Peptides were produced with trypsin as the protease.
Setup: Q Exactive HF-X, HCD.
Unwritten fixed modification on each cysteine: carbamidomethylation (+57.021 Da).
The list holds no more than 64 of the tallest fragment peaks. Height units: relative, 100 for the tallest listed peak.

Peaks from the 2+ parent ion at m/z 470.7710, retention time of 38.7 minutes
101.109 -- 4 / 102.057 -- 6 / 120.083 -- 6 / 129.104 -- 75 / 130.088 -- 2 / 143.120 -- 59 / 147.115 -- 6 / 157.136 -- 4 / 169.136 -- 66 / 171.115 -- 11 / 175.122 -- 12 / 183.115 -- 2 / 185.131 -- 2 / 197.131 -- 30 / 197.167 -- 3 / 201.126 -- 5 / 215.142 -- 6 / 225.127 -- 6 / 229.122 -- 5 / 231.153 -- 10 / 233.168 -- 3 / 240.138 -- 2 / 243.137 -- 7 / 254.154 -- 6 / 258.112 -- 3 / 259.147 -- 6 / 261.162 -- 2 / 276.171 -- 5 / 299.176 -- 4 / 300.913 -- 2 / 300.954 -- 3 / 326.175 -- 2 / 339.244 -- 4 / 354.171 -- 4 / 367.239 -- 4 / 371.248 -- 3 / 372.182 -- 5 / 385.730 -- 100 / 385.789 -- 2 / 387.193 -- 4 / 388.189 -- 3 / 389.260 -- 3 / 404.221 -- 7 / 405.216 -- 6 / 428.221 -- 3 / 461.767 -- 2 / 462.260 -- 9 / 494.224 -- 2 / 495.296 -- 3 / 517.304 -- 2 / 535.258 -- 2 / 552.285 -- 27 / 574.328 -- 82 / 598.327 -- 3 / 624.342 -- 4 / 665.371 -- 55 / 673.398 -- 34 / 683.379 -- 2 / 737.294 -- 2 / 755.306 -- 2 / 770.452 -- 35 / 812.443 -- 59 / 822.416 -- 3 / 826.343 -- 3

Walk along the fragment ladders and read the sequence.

The precursor's neutral mass is 939.527 Da, given m/z 470.7710 and charge 2+.

From a start of water plus a proton (19.018), the y ions read from the C-terminal end:
y1 175.122: +156.104 = R
y3 405.216: +230.094 = a gap that may be E + T, or M + V (this step gives no order)
y4 552.285: +147.069 = F
y5 665.371: +113.086 = L/I
y6 812.443: +147.072 = F
What is left from the last y ion to MH+: 128.09 = K

With a proton (1.007) as the starting point, the b ladder from the N-terminus reads:
b2 276.171: +275.164 = a gap that may be F + K (this step gives no order)
b3 389.260: +113.089 = L/I

Putting the steps together: KFLF(230.094 Da)R. This is not a full sequence. Leu and Ile weigh the same, so both are written L.

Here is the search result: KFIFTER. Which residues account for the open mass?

230.094 Da is TE, whose residues add up to 230.090.
Its calculated mass is 939.518 Da, and the precursor gives 939.527.

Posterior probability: 90%
Fragment annotation: 812.443 (y6+), 665.371 (y5+), 552.285 (y4+), 175.122 (y1+), 462.260 (prec-NH3++), 120.083 (F immonium), 405.216 (y3+), 259.147 (b2-NH3+), 102.057 (E immonium), 276.171 (b2+), 101.109 (a1+), 371.248 (b3-H2O+), 389.260 (b3+), 388.189 (y3-NH3+), 535.258 (y4-NH3+), 461.767 (prec-H2O++)
Another precursor seems to contribute: GIPVGIQEK, 2+, precursor 470.78. Ions: 147.115 (y1+), 171.115 (b2+), 367.239 (b4+), 404.221 (y3+), 517.304 (y4+), 574.328 (y5+), 673.398 (y6+), 770.452 (y7+)